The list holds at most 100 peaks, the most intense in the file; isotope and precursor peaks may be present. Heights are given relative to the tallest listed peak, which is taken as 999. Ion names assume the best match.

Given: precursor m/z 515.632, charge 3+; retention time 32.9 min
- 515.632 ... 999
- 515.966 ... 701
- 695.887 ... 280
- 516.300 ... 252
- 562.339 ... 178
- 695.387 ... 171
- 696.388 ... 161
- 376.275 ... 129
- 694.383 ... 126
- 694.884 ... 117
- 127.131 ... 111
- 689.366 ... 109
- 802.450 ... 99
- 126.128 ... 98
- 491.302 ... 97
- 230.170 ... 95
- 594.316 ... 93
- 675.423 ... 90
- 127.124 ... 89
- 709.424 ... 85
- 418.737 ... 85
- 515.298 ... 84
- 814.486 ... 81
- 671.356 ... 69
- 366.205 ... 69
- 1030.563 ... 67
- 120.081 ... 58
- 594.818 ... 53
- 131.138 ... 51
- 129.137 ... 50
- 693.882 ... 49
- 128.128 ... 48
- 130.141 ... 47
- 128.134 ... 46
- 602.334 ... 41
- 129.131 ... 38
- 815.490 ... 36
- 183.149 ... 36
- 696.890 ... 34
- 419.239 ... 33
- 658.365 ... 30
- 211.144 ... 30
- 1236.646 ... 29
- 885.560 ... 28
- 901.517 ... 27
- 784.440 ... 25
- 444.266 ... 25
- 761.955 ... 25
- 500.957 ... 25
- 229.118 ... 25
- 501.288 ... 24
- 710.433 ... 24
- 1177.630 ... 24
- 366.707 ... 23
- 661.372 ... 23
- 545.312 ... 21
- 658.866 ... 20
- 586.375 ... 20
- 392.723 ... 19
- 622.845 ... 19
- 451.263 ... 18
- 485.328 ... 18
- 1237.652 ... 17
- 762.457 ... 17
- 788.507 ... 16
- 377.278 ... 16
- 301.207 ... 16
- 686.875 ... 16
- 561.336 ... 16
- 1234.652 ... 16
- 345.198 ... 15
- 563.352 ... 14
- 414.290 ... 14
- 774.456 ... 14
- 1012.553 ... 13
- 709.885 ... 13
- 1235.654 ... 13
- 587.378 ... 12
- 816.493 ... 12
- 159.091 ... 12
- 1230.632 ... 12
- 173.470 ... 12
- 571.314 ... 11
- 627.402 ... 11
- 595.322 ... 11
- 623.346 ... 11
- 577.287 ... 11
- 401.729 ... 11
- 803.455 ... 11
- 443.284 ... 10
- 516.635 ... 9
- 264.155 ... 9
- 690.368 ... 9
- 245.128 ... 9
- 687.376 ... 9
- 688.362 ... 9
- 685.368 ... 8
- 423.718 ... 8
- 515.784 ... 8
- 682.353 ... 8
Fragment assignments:
120.081,F immonium
126.128,tag reporter
127.124,tag reporter
127.131,tag reporter
128.128,tag reporter
128.134,tag reporter
129.131,tag reporter
129.137,tag reporter
130.141,tag reporter
131.138,tag reporter
159.091,W immonium
230.170,whole tag
301.207,b1
376.275,y1
377.278,y1 13C
414.290,b2
423.718,y4(2+)
485.328,b3
515.632,precursor(3+)
515.966,precursor(3+) 13C
516.300,precursor(3+) 13C2
516.635,precursor(3+) 13C3
586.375,b4
587.378,b4 13C
622.845,y8(2+)
623.346,y8(2+) 13C
709.424,y3
710.433,y3 13C
Sequence: [TMT6plex]-ALATIDFWK[TMT6plex] plus a sodium ion in place of a proton (+21.982 Da), site not determined 0.40

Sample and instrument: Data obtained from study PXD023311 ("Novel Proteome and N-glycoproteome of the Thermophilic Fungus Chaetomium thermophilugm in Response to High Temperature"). Taxonomy: Thermochaetoides thermophila. Digestion protease: trypsin. These are HCD spectra acquired on Q Exactive Plus.